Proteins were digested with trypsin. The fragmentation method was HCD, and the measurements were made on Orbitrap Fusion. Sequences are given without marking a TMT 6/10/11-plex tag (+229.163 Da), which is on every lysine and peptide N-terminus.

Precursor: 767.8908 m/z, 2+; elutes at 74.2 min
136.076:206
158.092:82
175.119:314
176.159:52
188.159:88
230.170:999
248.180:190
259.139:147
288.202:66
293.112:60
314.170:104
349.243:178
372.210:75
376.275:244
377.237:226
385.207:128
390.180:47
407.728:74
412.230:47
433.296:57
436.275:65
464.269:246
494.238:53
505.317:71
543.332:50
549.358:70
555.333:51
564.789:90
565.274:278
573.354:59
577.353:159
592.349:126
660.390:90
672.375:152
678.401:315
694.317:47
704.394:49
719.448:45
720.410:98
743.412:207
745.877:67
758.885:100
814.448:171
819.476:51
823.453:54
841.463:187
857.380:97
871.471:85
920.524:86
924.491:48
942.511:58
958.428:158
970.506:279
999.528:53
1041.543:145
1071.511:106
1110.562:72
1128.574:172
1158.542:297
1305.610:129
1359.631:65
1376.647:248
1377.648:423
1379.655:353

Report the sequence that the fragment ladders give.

The precursor m/z of 767.8908 at charge 2+ translates to a neutral mass of 1533.767 Da.

y series | from C-terminus | start H2O + H+ (19.018):
y1 175.119: +156.101 = R
y? 494.238: +319.119 = an unread stretch
y? 565.274: +71.036 = A
y? 694.317: +129.043 = E
y? 857.380: +163.063 = Y
y? 958.428: +101.048 = T
y? 1071.511: +113.083 = L/I
y? 1158.542: +87.031 = S
Spacing between the final y ion and MH+: 376.23 = F with the terminal +229.16

b ions: N-terminus first, starting mass one proton (1.007):
b1 377.237: +376.230 = F with the terminal +229.16
b2 464.269: +87.032 = S
b3 577.353: +113.084 = L/I
b4 678.401: +101.048 = T
b5 841.463: +163.062 = Y
b6 970.506: +129.043 = E
b7 1041.543: +71.037 = A
b8 1128.574: +87.031 = S
Going from the last b ion to the whole peptide (MH+ minus water): 388.19 = an unread stretch

The complement of y 175.119 lies 232.09 from b 1128.574: possibly M + T

Result: FSLTYEAS(232.09 Da)R, incomplete where a mass is shown. L is written for L/I.

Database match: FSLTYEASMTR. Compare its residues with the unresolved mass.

MT weighs 232.088, for the gap of 232.09.
Calculated mass 1533.770 Da; observed 1533.767 Da.

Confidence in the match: very high, 99%
Fragment matches: 175.119: y1, 494.238: y4, 565.274: y5, 694.317: y6, 857.380: y7, 958.428: y8, 1071.511: y9, 1158.542: y10, 377.237: b1, 464.269: b2, 577.353: b3, 678.401: b4, 841.463: b5, 970.506: b6, 1041.543: b7, 1128.574: b8, 158.092: y1-NH3, 259.139: y2-NH3, 390.180: y3-NH3, 660.390: b4-H2O, 823.453: b5-H2O, 1110.562: b8-H2O, 349.243: a1, 436.275: a2, 549.358: a3, 942.511: a6, 758.885: parent-H2O++, 293.112: internal YE, 136.076: imm Y, 230.170: intact tag
Likely also present: EAIEAAGQEAAITVQSEK (3+, m/z 768.42): 376.275: y1, 505.317: y2, 543.332: b3, 592.349: y3, 672.375: b4, 720.410: y4, 743.412: b5, 814.448: b6, 819.476: y5, 871.471: b7, 920.524: y6, 999.528: b8